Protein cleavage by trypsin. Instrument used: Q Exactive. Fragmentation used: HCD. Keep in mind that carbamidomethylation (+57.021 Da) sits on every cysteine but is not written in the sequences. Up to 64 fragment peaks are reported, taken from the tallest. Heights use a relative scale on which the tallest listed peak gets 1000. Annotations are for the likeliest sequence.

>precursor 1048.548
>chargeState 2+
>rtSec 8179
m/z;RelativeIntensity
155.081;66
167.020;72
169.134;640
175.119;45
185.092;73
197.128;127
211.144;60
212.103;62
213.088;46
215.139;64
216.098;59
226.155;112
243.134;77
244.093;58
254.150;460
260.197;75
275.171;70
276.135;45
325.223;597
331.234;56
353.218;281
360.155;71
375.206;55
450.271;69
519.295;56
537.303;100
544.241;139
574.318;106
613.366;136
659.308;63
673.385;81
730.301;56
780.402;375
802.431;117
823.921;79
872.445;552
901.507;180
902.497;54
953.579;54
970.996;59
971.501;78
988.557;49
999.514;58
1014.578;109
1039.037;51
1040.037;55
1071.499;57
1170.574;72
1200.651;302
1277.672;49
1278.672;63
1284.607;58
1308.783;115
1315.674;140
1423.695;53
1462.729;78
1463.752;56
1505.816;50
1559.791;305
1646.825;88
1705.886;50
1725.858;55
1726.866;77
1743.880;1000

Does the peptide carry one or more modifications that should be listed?
No, none to report.

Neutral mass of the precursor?
By the relation M = (m/z − 1.00728) × 2, M is 2095.081 Da.

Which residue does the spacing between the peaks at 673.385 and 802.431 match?
The separation is 129.046, consistent with glutamate (E) at residue mass 129.043.

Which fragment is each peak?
[(260.197, "y2+ +LK"), (331.234, "y3+ +A"), (574.318, "y5+ +NE"), (673.385, "y6+ +V"), (802.431, "y7+ +E"), (901.507, "y8+ +V"), (1014.578, "y9+ +I"), (1200.651, "y11+ +GE"), (1315.674, "y12+ +D"), (1462.729, "y13+ +F"), (1559.791, "y14+ +P"), (780.402, "y14++"), (1646.825, "y15+ +S"), (823.921, "y15++"), (1743.880, "y16+ +P"), (872.445, "y16++"), (254.150, "b3+ +VGP"), (353.218, "b4+ +V"), (450.271, "b5+ +P"), (537.303, "b6+ +S"), (1423.695, "b14+"), (1725.858, "y16-H2O+"), (1726.866, "y16-NH3+"), (519.295, "b6-H2O+"), (226.155, "a3+"), (325.223, "a4+"), (1040.037, "parent-NH3++"), (155.081, "internal GP"), (169.134, "internal PV-CO"), (185.092, "internal PS"), (197.128, "internal PV"), (215.139, "internal EI-CO"), (216.098, "internal NE-CO"), (243.134, "internal EI"), (244.093, "internal NE"), (360.155, "internal PFD"), (544.241, "internal PSPFD"), (659.308, "internal PFDGEI")]

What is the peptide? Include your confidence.
VGPVPSPFDGEIVEVNEALK
P(correct): 0.98

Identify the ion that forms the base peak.
The ion y16+ gives the peak at m/z 1743.880; it corresponds to the last 16 residues (PSPFDGEIVEVNEALK), charge 1+.